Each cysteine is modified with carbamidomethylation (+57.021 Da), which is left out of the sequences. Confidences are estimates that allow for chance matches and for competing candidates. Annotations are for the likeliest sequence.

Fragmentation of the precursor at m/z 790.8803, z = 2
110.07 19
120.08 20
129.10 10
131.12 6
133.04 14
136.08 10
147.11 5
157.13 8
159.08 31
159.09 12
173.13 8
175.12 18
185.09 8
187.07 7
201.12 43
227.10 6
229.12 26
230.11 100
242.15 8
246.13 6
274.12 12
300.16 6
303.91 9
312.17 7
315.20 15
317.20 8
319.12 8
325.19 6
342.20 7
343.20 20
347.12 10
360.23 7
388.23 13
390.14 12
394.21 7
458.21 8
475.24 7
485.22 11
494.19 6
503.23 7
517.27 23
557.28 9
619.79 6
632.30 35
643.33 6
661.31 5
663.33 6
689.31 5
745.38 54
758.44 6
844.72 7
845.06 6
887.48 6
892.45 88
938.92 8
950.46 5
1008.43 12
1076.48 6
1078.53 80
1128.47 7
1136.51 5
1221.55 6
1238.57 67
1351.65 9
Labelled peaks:
  230.11 b3
  892.45 y8
  1078.53 y9
  1238.57 y10
  745.38 y7
  201.12 internal LD-CO
  632.30 y6
  159.08 b2
  229.12 internal LD
  517.27 y5
  120.08 imm F
  343.20 b4
  175.12 y1
  315.20 a4
  133.04 imm C(cam)
  388.23 y4
  159.09 imm W
  274.12 internal LC
  485.22 b5-H2O
  347.12 internal CW
  1351.65 y11
  319.12 internal CW-CO
  242.15 internal GAL
  317.20 y3
  503.23 b5
  475.24 a5
  325.19 b4-H2O
  494.19 internal CWF
  619.79 y10 2+
  246.13 internal LC-CO
  1221.55 y10-NH3
  661.31 a6
  689.31 b6
Possible sequences: {"TGALCWFLDEAAAR": "99%"}
Chemical formula: C70H105N19O21S | Monoisotopic mass: 1579.7453 Da | Precursor error: +0.5 ppm | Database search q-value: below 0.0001 | Source protein: 6-phosphogluconolactonase (Pgls, Q9CQ60) | Protein positions: 232-245 | Species: Mus musculus | Precursor neutral mass: 1579.746 Da | Residues the ladder does not order: T1-G2

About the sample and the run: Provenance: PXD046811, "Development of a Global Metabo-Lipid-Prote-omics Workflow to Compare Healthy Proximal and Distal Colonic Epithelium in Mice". Biological source: Mus musculus. Conditions of this sample: genotype: wild type; health: healthy. Protease for the digest: trypsin. Fragmentation by HCD; spectra measured on Q Exactive HF-X.